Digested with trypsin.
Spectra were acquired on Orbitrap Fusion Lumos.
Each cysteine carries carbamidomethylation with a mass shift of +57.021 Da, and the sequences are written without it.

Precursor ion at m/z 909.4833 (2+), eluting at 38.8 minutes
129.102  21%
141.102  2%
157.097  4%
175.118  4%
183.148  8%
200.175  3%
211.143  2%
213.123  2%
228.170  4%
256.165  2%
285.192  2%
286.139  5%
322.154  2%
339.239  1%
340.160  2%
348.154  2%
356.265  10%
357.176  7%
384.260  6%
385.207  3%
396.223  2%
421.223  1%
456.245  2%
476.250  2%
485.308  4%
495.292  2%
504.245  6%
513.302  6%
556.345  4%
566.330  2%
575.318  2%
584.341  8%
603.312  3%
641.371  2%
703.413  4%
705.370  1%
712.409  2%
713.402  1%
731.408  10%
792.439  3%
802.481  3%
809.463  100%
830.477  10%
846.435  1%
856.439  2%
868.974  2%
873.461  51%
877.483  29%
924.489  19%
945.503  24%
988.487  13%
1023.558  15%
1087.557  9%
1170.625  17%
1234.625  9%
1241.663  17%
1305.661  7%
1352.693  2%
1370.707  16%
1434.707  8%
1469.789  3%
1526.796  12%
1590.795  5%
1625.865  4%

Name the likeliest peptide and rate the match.
KVGVEAFVDPAGNIVM[Oxidation]R
Assignment confidence: 90%
Close rivals: KVGVEAFVDPAGNVIM[Oxidation]R, 5%

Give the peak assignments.
int. VG-CO = 129.102, int. VG = 157.097, y1 = 175.118, a2 = 200.175, b2-NH3 = 211.143, b2 = 228.170, int. VGV = 256.165, b3 = 285.192, int. GVE = 286.139, y2 = 322.154, int. PAGN = 340.160, int. EAF = 348.154, a4 = 356.265, int. GVEA = 357.176, b4 = 384.260, int. VGVE = 385.207, y3 = 421.223, a5 = 485.308, b5-H2O = 495.292, b5 = 513.302, a6 = 556.345, b6-H2O = 566.330, b6 = 584.341, y6-CH4SO = 641.371, a7 = 703.413, y6 = 705.370, y7-CH4SO = 712.409, b7-H2O = 713.402, b7 = 731.408, a8 = 802.481, y8-CH4SO = 809.463, b8 = 830.477, y8-NH3 = 856.439, y8 = 873.461, prec-CH4SO++ = 877.483, y9-CH4SO = 924.489, b9 = 945.503, y9 = 988.487, y10-CH4SO = 1023.558, y10 = 1087.557, b12 = 1170.625, y11 = 1234.625, y12-CH4SO = 1241.663, y12 = 1305.661, y13-CH4SO = 1370.707, y13 = 1434.707, y15-CH4SO = 1526.796, y15 = 1590.795, y16-CH4SO = 1625.865